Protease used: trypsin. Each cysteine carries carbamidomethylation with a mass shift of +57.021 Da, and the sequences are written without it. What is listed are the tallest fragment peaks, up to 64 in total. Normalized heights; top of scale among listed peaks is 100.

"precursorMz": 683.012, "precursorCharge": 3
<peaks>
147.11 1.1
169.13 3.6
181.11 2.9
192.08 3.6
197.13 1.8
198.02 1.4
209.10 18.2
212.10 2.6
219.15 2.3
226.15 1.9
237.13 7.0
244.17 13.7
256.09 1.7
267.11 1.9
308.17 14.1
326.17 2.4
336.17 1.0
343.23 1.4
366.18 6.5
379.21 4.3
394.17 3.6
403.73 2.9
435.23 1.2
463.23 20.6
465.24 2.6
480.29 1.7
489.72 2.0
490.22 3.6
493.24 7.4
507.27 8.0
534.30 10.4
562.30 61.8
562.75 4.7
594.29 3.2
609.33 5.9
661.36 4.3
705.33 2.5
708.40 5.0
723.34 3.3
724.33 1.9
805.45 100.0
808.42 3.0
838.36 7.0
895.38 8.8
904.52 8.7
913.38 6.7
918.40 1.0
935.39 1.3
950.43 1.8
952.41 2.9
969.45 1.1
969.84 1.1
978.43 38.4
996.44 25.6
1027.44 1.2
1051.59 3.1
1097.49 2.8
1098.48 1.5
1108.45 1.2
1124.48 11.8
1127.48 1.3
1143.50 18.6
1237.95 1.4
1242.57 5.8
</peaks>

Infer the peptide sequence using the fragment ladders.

The precursor appears at m/z 683.012 with charge 3+; its neutral mass is 2046.014 Da.

y ladder as read from the C-terminus, with water plus a proton (19.018) as the base:
y1 147.11: +128.09 = K
y2 244.17: +97.06 = P
y3 343.23: +99.06 = V
y4 480.29: +137.06 = H
y5 609.33: +129.04 = E
y6 708.40: +99.07 = V
y7 805.45: +97.05 = P
y8 904.52: +99.07 = V
y9 1051.59: +147.07 = F
Remaining mass between the last y ion and MH+: 995.43 = a gap that this step does not resolve

The b-ion series, read from the N-terminus, with a start of 1.007 (one proton):
b2 209.10: +208.09 = maybe A + H; order not shown
b3 308.17: +99.07 = V
b4 379.21: +71.04 = A
b5 507.27: +128.06 = Q
b6 594.29: +87.02 = S
b7 723.34: +129.05 = E
b8 838.36: +115.02 = D
b9 895.38: +57.02 = G
b10 996.44: +101.06 = T
b11 1143.50: +147.06 = F
b12 1242.57: +99.07 = V

That gives {208.09}VAQSEDGTFVPVEHVPK; these steps do not settle the rest.

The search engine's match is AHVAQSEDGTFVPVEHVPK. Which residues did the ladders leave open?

- AH: calculated 208.096, observed 208.09
Total: 2046.017 Da calculated, 2046.014 Da from the precursor.

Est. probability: 0.99
Explained peaks:
147.11,y1
169.13,int VP-CO
181.11,a2
197.13,int VP
209.10,b2
226.15,y2-H2O
237.13,int HV
244.17,y2
267.11,int EH
308.17,b3
326.17,int PVE
343.23,y3
366.18,int VEH
379.21,b4
463.23,int PVEH
465.24,int VEHV
480.29,y4
489.72,b10-H2O 2+
507.27,b5
562.30,int PVEHV
594.29,b6
609.33,y5
705.33,b7-H2O
708.40,y6
723.34,b7
805.45,y7
838.36,b8
895.38,b9
904.52,y8
978.43,b10-H2O
996.44,b10
1051.59,y9
1143.50,b11
1242.57,b12